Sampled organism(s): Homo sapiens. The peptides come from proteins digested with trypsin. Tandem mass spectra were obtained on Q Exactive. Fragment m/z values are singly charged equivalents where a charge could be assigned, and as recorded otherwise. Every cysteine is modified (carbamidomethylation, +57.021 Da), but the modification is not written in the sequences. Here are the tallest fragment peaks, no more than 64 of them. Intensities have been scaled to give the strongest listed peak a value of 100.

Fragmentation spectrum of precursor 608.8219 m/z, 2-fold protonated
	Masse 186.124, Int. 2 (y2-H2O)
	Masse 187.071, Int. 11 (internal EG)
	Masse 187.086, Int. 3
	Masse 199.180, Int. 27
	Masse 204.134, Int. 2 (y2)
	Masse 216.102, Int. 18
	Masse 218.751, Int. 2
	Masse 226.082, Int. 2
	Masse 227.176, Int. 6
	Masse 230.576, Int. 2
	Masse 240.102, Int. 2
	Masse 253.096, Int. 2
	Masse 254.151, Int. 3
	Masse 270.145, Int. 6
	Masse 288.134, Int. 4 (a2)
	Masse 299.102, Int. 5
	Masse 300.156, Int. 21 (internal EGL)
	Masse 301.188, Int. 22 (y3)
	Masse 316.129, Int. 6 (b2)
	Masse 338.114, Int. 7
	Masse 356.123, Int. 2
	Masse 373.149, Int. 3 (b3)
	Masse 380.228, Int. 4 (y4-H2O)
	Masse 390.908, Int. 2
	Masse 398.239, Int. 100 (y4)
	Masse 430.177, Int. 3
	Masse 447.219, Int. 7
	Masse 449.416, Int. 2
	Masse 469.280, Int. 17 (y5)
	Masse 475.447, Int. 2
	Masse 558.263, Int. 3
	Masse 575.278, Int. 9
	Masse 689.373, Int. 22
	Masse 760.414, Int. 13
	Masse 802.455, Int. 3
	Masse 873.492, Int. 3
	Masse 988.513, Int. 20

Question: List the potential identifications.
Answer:
#1 WEGLVYAPPGK, probability 0.99

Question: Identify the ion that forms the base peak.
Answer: Ion: y4. m/z: 398.239. Corresponds to the last 4 residues (PPGK), charge 1+.